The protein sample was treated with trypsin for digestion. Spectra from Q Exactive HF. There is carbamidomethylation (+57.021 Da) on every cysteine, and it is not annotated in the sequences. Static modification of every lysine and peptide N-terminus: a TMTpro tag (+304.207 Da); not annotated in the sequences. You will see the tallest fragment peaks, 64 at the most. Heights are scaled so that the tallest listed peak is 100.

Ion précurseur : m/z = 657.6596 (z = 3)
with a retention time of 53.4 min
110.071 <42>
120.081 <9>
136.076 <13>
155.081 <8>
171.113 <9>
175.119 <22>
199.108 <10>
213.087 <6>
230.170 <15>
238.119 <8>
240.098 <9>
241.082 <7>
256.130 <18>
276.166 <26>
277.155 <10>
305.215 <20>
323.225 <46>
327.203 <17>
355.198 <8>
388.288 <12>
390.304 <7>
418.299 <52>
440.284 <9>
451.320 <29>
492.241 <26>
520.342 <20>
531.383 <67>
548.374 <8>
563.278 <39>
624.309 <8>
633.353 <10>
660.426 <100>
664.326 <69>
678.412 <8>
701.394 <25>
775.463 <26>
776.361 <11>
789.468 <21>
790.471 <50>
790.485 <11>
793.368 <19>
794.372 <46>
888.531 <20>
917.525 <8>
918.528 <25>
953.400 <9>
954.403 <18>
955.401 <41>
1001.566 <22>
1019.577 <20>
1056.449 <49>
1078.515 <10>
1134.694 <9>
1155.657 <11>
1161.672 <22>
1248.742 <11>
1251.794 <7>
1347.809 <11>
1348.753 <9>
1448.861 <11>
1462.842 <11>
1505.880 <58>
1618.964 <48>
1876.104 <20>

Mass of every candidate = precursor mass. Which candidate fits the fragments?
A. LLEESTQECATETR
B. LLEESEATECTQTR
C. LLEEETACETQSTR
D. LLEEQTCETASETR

Candidate D. Looking at matched b and y ions, we get 6 for A, 6 for B, 8 for C and 12 for D.

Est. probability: 0.99
Explained peaks: 175.12: y1; 276.17: y2; 305.22: whole tag; 390.30: a1; 418.30: b1; 492.24: y4; 531.38: b2; 563.28: y5; 660.43: b3; 664.33: y6; 789.47: b4; 793.37: y7; 917.53: b5; 953.40: y8